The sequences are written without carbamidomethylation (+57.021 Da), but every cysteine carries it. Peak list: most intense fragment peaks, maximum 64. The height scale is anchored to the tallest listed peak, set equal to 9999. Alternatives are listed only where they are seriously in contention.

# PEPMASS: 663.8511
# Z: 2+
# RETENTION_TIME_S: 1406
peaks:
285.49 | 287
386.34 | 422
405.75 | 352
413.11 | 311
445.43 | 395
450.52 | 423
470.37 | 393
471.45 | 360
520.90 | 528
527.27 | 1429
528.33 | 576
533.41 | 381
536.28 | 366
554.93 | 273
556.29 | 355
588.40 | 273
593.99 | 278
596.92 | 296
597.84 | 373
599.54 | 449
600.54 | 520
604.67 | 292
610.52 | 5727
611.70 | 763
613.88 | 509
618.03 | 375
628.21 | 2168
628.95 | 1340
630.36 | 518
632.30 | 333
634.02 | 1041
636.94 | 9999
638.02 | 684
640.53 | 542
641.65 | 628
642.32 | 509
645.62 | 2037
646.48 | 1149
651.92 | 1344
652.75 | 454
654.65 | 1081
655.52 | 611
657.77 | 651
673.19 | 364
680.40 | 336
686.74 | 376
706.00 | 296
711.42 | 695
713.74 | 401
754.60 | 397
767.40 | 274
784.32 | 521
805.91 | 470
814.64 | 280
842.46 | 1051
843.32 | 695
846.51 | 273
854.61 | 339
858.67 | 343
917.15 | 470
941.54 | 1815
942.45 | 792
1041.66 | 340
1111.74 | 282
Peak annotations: {"y4": 470.37, "y5": 527.27, "y7": 711.42, "y8": 842.46, "y9": 941.54, "b4": 386.34, "parent-H2O++": 654.65, "y5 isotope": 528.33, "y8 isotope": 843.32, "y9 isotope": 942.45}
Peptide call: TNAVVMALGHSAR - 99%
Mods: none | Formula: C55H95N19O17S | Calculated mass: 1325.6874 Da | Mass error: +0.2 ppm | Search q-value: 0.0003 | Source protein: NAD(FAD)-utilizing dehydrogenase (B2M23_15000, A0AAC9W4B9) | Order not fixed by the main ion series: T1-V4, A7-L8, H10-R13

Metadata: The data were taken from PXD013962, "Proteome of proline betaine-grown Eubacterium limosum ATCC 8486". Species: Eubacterium limosum. Anaerobic cultures harvested at OD600 0.45; cryogrinding, RIPA and urea/thiourea lysis, TCA precipitation, trypsin digestion; 2D LC (high-pH C18, 8 fractions, then low-pH C18) on Orbitrap Fusion with CID/ETD ion-trap MS2. Sample conditions: strain: ATCC 8486; material: cells; medium: defined medium with 50 mM proline betaine; treatment: growth substrate proline betaine. Proteolysis was carried out with trypsin. Instrument for these spectra: Orbitrap Fusion. Fragment m/z values are accurate only to about 0.5.